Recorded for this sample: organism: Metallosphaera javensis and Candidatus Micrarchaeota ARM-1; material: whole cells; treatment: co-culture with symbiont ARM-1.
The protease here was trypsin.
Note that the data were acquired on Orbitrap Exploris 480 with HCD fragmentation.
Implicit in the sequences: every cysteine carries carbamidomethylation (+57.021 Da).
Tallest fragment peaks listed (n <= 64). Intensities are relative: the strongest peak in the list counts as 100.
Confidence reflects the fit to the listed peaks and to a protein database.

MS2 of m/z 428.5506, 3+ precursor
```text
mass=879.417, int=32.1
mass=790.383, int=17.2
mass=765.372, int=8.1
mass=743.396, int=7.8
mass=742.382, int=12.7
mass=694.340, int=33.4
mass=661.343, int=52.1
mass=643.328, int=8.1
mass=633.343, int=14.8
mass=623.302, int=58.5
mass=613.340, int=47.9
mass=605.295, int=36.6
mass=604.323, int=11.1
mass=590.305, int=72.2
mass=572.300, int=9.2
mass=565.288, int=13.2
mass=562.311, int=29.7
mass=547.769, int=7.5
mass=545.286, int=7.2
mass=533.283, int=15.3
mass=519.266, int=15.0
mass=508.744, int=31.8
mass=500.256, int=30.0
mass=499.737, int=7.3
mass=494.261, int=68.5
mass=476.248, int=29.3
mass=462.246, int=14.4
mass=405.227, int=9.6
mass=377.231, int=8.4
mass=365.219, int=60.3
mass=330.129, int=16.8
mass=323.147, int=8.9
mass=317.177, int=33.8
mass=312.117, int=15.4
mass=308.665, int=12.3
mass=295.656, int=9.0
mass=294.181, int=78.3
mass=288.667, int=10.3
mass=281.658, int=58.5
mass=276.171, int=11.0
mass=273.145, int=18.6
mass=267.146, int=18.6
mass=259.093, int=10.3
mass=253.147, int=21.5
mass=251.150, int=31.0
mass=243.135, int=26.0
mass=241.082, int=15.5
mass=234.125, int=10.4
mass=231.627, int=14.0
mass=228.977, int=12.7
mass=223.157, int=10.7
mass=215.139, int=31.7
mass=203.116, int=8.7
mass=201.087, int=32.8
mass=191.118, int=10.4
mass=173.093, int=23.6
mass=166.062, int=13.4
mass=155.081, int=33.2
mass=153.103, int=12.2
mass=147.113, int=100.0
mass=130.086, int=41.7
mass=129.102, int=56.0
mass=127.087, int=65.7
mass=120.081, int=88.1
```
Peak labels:
ion	m/z
y1 +K	147.11
y2 +F	294.18
y3 +A	365.22
y4 +E	494.26
y5 +E	623.30
y6 +A	694.34
y7 +A	765.37
y9 +GG	879.42
y10(2+) +H	508.74
y11(2+) +L	565.29
b2 +GP	155.08
b4 +LH	405.23
b4(2+)	203.12
b5 +G	462.25
b5(2+)	231.63
b6 +G	519.27
b7 +A	590.31
b7(2+)	295.66
b8 +A	661.34
b9 +E	790.38
y1-H2O	129.10
y1-NH3	130.09
y2-H2O	276.17
y4-H2O	476.25
y5-H2O	605.30
y10-H2O(2+)	499.74
b8-H2O	643.33
a2	127.09
a4	377.23
a7	562.31
a8	633.34
int. AE-CO	173.09
int. AE	201.09
int. LH-CO	223.16
int. EE-H2O	241.08
int. LH	251.15
int. EE	259.09
int. AEE-H2O	312.12
int. HGGA	323.15
int. AEE	330.13
int. PLHGGA	533.28
F immonium	120.08
Match: GPLHGGAAEEAFK
How sure: 0.99
Modified residues: none | Precursor error: -0.5 ppm | Share of listed intensity explained: 76% | Bonds covered: 11 of 12 | Measured neutral mass: 1282.630 Da